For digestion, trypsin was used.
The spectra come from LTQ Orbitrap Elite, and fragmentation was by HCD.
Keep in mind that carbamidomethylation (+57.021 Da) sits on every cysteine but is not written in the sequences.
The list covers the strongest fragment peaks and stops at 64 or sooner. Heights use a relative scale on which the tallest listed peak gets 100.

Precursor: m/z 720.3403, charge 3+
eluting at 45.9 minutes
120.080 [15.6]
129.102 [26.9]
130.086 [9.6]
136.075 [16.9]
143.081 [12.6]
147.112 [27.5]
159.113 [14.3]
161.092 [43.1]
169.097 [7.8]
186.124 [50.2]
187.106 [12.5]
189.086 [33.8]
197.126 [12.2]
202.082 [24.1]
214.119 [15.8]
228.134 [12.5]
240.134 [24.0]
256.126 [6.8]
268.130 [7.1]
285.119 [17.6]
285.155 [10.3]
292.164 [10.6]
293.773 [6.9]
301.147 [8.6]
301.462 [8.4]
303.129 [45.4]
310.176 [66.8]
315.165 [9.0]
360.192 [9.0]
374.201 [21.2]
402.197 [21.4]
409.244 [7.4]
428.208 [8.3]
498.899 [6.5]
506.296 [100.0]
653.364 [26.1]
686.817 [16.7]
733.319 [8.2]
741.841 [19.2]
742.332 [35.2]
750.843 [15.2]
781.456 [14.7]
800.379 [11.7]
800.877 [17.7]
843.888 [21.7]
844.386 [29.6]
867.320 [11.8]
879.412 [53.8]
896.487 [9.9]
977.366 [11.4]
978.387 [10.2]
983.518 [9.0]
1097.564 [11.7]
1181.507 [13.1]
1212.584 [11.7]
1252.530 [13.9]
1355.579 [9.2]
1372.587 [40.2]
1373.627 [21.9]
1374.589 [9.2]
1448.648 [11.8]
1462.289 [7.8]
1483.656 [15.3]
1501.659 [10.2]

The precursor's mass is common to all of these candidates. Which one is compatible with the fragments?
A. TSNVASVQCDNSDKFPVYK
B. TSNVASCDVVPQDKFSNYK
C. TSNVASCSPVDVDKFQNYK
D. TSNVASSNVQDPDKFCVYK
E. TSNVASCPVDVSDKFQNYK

Best fit: A
The matched b and y ions number 18 for A, 10 for B, 8 for C, 9 for D and 8 for E.

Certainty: near certain, 99%
Ion assignments: y1 at 147.112, y2 at 310.176, y3 at 409.244, y4 at 506.296, y5 at 653.364, y6 at 781.456, y7 at 896.487, y8 at 983.518, y9 at 1097.564, y10 at 1212.584, y11(2+) at 686.817, y12(2+) at 750.843, y13(2+) at 800.379, y14(2+) at 843.888, y15(2+) at 879.412, b2 at 189.086, b3 at 303.129, b4 at 402.197, y1-18 at 129.102, y1-17 at 130.086, y2-18 at 292.164, y11-17 at 1355.579, y12-17 at 1483.656, y12-18(2+) at 741.841, y12-17(2+) at 742.332, b3-18 at 285.119, a2 at 161.092, a4 at 374.201, internal SV-28 at 159.113, internal SV-18 at 169.097, internal NV-28 at 186.124, internal SV at 187.106, internal PV at 197.126, internal SN at 202.082, internal NV at 214.119, internal VQ at 228.134, internal NVA at 285.155, internal SNV at 301.147, internal SVQ at 315.165, internal PVY at 360.192, F immonium at 120.080, Y immonium at 136.075, y13(2+) 13C at 800.877, y14(2+) 13C at 844.386